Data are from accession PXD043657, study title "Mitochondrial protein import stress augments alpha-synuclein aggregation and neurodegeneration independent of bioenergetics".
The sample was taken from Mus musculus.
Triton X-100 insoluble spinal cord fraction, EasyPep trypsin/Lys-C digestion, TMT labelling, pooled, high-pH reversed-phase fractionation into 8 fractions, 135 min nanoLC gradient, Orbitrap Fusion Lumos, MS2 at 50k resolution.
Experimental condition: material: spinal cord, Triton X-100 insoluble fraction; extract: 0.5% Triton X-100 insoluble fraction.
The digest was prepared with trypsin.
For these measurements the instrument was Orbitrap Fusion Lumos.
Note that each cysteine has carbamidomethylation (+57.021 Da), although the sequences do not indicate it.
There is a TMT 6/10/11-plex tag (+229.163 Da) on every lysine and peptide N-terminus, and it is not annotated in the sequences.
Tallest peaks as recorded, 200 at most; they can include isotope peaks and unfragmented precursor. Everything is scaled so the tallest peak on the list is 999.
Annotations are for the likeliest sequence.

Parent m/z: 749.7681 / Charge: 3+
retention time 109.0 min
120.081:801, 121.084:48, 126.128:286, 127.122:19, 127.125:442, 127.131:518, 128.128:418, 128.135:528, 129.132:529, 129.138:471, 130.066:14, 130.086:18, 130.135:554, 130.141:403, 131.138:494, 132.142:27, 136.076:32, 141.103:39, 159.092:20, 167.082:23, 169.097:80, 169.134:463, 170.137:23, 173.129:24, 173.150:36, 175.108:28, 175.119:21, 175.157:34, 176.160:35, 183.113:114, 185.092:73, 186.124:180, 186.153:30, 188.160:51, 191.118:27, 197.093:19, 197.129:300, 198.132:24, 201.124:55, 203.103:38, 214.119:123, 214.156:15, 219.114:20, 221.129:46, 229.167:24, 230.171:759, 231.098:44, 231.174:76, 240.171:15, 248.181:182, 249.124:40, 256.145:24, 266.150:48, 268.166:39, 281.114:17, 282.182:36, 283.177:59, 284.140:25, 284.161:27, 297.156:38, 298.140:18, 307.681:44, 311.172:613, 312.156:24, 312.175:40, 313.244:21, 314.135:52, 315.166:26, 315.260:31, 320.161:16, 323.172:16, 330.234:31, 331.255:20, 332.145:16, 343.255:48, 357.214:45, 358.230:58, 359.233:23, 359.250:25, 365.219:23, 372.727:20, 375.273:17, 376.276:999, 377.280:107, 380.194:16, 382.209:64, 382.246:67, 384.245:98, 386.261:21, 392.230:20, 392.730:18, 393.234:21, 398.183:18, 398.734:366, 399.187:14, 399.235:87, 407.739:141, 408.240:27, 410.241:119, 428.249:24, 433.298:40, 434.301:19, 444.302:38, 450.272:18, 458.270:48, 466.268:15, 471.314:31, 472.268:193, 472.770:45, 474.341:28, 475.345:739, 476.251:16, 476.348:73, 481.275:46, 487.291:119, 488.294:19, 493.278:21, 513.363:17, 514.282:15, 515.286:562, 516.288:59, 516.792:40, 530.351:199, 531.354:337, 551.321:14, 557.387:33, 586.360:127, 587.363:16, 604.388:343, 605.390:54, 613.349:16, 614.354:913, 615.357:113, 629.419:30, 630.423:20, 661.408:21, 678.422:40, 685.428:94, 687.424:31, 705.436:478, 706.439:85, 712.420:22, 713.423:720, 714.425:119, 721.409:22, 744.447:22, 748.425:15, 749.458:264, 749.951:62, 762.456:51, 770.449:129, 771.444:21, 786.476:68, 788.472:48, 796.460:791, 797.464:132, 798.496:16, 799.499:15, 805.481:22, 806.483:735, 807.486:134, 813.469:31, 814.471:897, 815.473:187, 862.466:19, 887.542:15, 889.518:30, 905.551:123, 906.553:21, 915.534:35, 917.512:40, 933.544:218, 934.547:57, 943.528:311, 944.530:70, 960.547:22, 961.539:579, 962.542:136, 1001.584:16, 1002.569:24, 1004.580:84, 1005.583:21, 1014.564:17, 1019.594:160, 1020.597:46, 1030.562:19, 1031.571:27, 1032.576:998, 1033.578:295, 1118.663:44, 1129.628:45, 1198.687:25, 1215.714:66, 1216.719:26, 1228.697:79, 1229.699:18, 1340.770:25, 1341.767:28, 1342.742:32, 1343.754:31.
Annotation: 376.276 (y1+), 475.345 (y2+), 604.388 (y3+), 705.436 (y4+), 806.483 (y5+), 905.551 (y6+), 1019.594 (y7+), 1118.663 (y8+), 1215.714 (y9+), 384.245 (b2+), 515.286 (b3+), 614.354 (b4+), 713.423 (b5+), 814.471 (b6+), 961.539 (b7+), 1032.576 (b8+), 1129.628 (b9+), 1228.697 (b10+), 1342.742 (b11+), 359.250 (y1-NH3+), 687.424 (y4-H2O+), 788.472 (y5-H2O+), 887.542 (y6-H2O+), 1001.584 (y7-H2O+), 1002.569 (y7-NH3+), 551.321 (y8-NH3++), 1198.687 (y9-NH3+), 796.460 (b6-H2O+), 943.528 (b7-H2O+), 1014.564 (b8-H2O+), 487.291 (a3+), 586.360 (a4+), 685.428 (a5+), 786.476 (a6+), 933.544 (a7+), 1004.580 (a8+), 141.103 (internal AP-CO), 169.097 (internal AP), 169.134 (internal PV-CO), 173.129 (internal VT-CO), 175.108 (internal TT-CO), 183.113 (internal VT-H2O), 185.092 (internal TT-H2O), 186.124 (internal VN-CO), 191.118 (internal FA-CO), 197.129 (internal PV), 201.124 (internal VT), 203.103 (internal TT), 214.119 (internal VN), 219.114 (internal FA), 221.129 (internal TF-CO), 231.098 (internal TE), 249.124 (internal TF), 268.166 (internal APV), 297.156 (internal NVT-H2O), 311.172 (internal PVN), 314.135 (internal TTE-H2O), 315.166 (internal NVT), 320.161 (internal TFA), 332.145 (internal TTE), 382.209 (internal APVN), 410.241 (internal PVNV), 120.081 (Imm-F), 230.171 (whole tag), 126.128 (reporter ion), 127.122 (reporter ion), 127.125 (reporter ion), 127.131 (reporter ion), 128.128 (reporter ion), 128.135 (reporter ion), 129.132 (reporter ion), 129.138 (reporter ion), 130.135 (reporter ion), 130.141 (reporter ion), 131.138 (reporter ion), 121.084 (Imm-F M+1), 132.142 (reporter ion M+1), 170.137 (internal PV-CO M+1), 198.132 (internal PV M+1), 231.174 (whole tag M+1), 312.175 (internal PVN M+1), 377.280 (y1+ M+1), 476.348 (y2+ M+1), 488.294 (a3+ M+1), 516.288 (b3+ M+1), 587.363 (a4+ M+1), 605.390 (y3+ M+1), 615.357 (b4+ M+1), 706.439 (y4+ M+1), 714.425 (b5+ M+1), 797.464 (b6-H2O+ M+1), 807.486 (y5+ M+1), 815.473 (b6+ M+1), 906.553 (y6+ M+1), 934.547 (a7+ M+1), 944.530 (b7-H2O+ M+1), 962.542 (b7+ M+1), 1005.583 (a8+ M+1), 1020.597 (y7+ M+1), 1033.578 (b8+ M+1), 1216.719 (y9+ M+1), 1229.699 (b10+ M+1), 1343.754 (b11+ M+1)
First choice: PGMVVTFAPVNVTTEVK
Match confidence: 99%
Other candidates: none
Mods: only the fixed ones; Formula: C97[13C]8H173N21[15N]2O28S; Calculated monoisotopic mass: 2246.2750 Da; Mass error: +3.3 ppm; Explained intensity: 83%; Protein match: Elongation factor 1-alpha 1 (Eef1a1, P10126); Location: 274-290; Stretches of unproven order: P1-G2